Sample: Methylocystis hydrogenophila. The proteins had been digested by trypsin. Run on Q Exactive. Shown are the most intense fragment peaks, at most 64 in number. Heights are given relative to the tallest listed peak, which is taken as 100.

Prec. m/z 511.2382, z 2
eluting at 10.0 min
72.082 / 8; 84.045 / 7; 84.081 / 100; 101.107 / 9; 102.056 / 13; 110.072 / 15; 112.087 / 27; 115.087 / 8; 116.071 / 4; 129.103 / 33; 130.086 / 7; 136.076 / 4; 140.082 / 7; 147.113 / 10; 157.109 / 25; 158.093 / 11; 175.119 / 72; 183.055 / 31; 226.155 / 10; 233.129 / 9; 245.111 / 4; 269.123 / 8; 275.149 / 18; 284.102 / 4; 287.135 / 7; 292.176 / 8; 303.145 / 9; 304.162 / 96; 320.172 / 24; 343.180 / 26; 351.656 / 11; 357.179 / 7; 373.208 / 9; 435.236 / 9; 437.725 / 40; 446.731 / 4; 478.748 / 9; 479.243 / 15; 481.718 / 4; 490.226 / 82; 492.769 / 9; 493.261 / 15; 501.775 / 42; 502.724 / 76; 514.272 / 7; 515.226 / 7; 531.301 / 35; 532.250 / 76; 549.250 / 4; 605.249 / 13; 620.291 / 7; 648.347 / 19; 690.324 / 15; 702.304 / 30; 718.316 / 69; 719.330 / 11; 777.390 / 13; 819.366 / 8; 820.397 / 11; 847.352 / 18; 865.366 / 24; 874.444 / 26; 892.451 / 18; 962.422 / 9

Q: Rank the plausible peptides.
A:
* RYPN[Deamidated]GEER (prob. 99%)

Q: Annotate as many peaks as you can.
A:
  84.045 immonium E-18
  102.056 immonium E
  112.087 immonium R-17
  136.076 immonium Y
  157.109 y1-18
  158.093 y1-17
  175.119 y1
  287.135 y2-17
  292.176 a2
  303.145 b2-17
  304.162 y2
  320.172 b2
  351.656 y6(2+)
  490.226 y4
  502.724 precursor-17(2+)
  515.226 b4-17
  532.250 b4
  605.249 y5
  690.324 a6
  702.304 y6
  718.316 b6
  819.366 a7
  847.352 b7
  865.366 y7

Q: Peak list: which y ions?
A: y1, y2, y4, y5, y6 and y7.